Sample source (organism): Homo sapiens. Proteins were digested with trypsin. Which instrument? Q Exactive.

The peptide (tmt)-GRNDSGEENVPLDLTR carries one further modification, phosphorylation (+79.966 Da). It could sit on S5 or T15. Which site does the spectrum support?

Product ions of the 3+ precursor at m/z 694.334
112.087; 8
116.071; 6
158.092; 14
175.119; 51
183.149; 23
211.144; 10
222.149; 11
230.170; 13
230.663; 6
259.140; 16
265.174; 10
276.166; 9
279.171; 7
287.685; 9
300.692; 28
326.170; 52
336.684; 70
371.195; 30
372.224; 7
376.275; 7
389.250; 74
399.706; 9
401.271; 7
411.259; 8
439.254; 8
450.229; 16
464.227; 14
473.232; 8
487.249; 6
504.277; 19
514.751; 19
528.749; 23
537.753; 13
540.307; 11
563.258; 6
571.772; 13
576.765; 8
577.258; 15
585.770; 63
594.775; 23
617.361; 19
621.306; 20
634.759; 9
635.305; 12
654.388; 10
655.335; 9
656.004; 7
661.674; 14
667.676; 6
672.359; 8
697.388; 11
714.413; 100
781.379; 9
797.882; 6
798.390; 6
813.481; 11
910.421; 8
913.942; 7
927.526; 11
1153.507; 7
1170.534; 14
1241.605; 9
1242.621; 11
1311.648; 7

The modification is located at S5, i.e. (tmt)-GRNDS(ph)GEENVPLDLTR. The assignment to S5 agrees with y3 at 389.250, y5 at 617.361 and y6 at 714.413, while the assignment to T15 does not.

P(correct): 0.99
Interpreted peaks: 112.087 (R-NH3 immonium), 158.092 (y1-NH3), 175.119 (y1), 183.149 (int PL-CO), 211.144 (int PL), 222.149 (b2++), 230.170 (tag ion), 259.140 (y2-NH3), 276.166 (y2), 279.171 (b3++), 326.170 (int PLD), 336.684 (b4++), 371.195 (b5-H3PO4++), 372.224 (y3-NH3), 389.250 (y3), 399.706 (b6-H3PO4++), 439.254 (int PLDL), 464.227 (b7-H3PO4++), 487.249 (y4-NH3), 504.277 (y4), 528.749 (b8-H3PO4++), 540.307 (b3-NH3), 585.770 (b9-H3PO4++), 617.361 (y5), 634.759 (b9++), 635.305 (b10-H3PO4++), 655.335 (b4-NH3), 661.674 (precursor-H3PO4+++), 672.359 (b4), 697.388 (y6-NH3), 714.413 (y6), 797.882 (b13-H3PO4++), 798.390 (b13-H3PO4++ iso1), 813.481 (y7), 927.526 (y8), 1170.534 (b9-H3PO4), 1242.621 (y11), 1311.648 (y12-H3PO4)